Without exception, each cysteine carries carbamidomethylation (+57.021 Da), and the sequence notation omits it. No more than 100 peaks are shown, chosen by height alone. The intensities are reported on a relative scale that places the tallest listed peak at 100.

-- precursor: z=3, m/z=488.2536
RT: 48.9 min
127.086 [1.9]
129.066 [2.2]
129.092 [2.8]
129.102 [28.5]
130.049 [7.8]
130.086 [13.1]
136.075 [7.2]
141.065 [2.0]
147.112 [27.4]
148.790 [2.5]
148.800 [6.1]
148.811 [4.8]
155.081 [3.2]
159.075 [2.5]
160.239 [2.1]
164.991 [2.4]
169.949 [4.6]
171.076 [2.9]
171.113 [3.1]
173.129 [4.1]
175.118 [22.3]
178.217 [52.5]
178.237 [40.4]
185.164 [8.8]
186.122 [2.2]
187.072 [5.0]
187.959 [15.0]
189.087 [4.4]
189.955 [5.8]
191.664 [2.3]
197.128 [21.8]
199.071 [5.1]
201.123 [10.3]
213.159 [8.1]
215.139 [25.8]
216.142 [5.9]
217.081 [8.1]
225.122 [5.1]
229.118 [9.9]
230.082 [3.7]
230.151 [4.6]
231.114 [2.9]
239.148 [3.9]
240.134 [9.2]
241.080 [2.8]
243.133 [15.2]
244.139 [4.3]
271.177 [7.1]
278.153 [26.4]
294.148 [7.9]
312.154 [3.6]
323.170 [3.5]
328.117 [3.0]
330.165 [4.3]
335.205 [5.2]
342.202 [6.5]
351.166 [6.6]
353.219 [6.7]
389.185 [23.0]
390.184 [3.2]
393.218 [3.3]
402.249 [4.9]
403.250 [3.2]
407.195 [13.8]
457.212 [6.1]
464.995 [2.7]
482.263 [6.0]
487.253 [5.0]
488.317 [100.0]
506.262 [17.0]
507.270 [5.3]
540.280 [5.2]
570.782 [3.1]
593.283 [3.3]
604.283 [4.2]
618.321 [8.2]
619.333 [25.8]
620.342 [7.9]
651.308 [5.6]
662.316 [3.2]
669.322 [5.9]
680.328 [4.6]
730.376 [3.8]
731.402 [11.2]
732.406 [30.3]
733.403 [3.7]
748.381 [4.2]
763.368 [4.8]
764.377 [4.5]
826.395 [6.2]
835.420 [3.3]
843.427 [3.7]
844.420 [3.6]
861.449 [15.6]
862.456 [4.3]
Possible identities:
* QKLEESELVEMK (0.99)
Mods: none
Molecular formula: C62H107N15O23S
Monoisotopic mass: 1461.7385 Da
Precursor mass error: +0.3 ppm
Matched intensity: 24%
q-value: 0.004
Measured neutral mass: 1461.739 Da
Matched peaks: y1-H2O 129.102; y1-NH3 130.086; y1 147.112; b2-H2O 239.148; b2-NH3 240.134; y2 278.153; int. SEL-H2O 312.154; int. SEL 330.165; int. ELV 342.202; b3-NH3 353.219; y3-H2O 389.185; y3 407.195; b4-NH3 482.263; y4 506.262; y4 isotope 507.270; y6-H2O 730.376; y6 748.381; b7-H2O 826.395; y7 835.420

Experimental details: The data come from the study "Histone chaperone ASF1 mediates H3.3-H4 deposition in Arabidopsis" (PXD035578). Sample source (organism): Arabidopsis thaliana. Protease used: trypsin. Fragmentation by HCD.